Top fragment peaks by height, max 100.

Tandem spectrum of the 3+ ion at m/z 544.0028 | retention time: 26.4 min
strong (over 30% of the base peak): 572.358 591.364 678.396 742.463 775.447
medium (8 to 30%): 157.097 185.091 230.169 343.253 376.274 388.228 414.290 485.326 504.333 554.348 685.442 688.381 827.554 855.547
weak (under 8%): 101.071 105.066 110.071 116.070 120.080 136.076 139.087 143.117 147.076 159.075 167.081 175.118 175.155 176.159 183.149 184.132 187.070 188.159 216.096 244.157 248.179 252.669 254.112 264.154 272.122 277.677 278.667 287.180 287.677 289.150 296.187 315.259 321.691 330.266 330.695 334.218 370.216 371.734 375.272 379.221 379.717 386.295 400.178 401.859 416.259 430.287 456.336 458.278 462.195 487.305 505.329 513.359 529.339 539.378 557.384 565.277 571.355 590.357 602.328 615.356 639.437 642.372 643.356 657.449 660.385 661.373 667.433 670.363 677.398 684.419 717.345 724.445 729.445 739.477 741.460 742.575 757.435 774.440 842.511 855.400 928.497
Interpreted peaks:
376.27 y1 +K[TMT6plex]
504.33 y2 +Q
252.67 y2²⁺
591.36 y3 +S
296.19 y3²⁺
678.40 y4 +S
775.45 y5 +P
388.23 y5²⁺
343.25 b1 +[TMT6plex]-L
414.29 b2 +A
485.33 b3 +A
572.36 b4 +S
685.44 b5 +L
742.46 b6 +G
855.55 b7 +L
487.31 y2-NH3
244.16 y2-NH3²⁺
287.18 y3-H2O²⁺
660.39 y4-H2O
661.37 y4-NH3
330.70 y4-H2O²⁺
757.44 y5-H2O
379.22 y5-H2O²⁺
379.72 y5-NH3²⁺
554.35 b4-H2O
667.43 b5-H2O
315.26 a1
386.30 a2
657.45 a5
827.55 a7
157.10 int PS-CO
159.08 int AS
167.08 int PS-H2O
185.09 int PS
216.10 int SQ
254.11 int PSS-H2O
272.12 int PSS
400.18 int PSSQ
101.07 imm(Q)
230.17 tag ion
Ranked matches: {"[TMT6plex]-LAASLGLPSSQK[TMT6plex]": "very strong, 99%"}
Modified residues: a TMT 6/10/11-plex tag on the N-terminus and a TMT 6/10/11-plex tag on K12
Formula: C67[13C]8H130N16[15N]2O21
Calculated monoisotopic mass: 1628.9867 Da
Share of listed intensity explained: 82%
Backbone bonds with an ion: 11 of 11
Protein match: Small ribosomal subunit protein mS39 (PTCD3, A0A8V0YWH6)
Stretches of unproven order: none

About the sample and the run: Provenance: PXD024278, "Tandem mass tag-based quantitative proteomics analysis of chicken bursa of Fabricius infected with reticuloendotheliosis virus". This sample is of Gallus gallus origin. Sample details: strain: specific-pathogen-free chicken; material: bursa of Fabricius; fraction: 5. The peptides result from digestion with trypsin. How were the spectra acquired? On Q Exactive Plus, using HCD.